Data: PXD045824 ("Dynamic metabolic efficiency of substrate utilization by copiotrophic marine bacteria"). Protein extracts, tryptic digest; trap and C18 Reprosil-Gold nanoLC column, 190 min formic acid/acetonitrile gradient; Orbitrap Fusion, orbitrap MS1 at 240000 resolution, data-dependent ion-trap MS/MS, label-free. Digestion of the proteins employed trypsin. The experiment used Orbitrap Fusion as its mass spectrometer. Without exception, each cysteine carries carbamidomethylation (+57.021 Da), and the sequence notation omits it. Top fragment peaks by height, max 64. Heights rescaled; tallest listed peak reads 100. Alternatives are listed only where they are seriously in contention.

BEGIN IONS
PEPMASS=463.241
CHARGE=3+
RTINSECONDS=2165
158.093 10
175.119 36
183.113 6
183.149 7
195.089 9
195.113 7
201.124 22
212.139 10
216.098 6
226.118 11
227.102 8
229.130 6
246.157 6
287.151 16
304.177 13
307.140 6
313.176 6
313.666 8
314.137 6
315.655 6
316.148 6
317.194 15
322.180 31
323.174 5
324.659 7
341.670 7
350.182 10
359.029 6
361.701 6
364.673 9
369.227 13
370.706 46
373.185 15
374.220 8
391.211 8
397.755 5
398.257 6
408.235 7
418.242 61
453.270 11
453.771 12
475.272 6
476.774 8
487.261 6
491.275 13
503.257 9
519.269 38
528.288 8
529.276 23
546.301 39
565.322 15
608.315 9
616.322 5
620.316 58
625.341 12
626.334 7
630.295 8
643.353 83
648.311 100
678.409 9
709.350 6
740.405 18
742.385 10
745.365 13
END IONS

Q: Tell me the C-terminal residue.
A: That is arginine (R).

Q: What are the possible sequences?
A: FRSQEPPQTAAR
Probability: 99%

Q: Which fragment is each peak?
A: 158.093 = y1-17; 175.119 = y1; 195.113 = internal PP; 216.098 = internal SQ; 226.118 = internal PQ; 227.102 = internal EP; 229.130 = y2-17; 246.157 = y2; 287.151 = b2-17; 304.177 = b2; 313.176 = y6-18^2; 313.666 = y6-17^2; 315.655 = b5-18^2; 316.148 = b5-17^2; 317.194 = y3; 322.180 = y6^2; 323.174 = internal PPQ; 324.659 = b5^2; 361.701 = y7-18^2; 364.673 = b6-17^2; 370.706 = y7^2; 373.185 = b6^2; 391.211 = b3; 418.242 = y4; 491.275 = a4; 519.269 = b4; 528.288 = y5-18; 529.276 = y5-17; 546.301 = y5; 620.316 = a5; 625.341 = y6-18; 630.295 = b5-18; 643.353 = y6; 648.311 = b5; 740.405 = y7; 745.365 = b6

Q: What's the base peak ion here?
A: m/z 648.311 is b5: the first 5 residues (FRSQE), charge 1+.

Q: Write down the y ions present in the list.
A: y1, y2, y3, y4, y5, y6 and y7.

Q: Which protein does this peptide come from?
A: Peptidase, M16 family (SPO3371, Q5LN41, Ruegeria pomeroyi), residues 246 to 257.

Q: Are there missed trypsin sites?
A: 1 missed: after R2.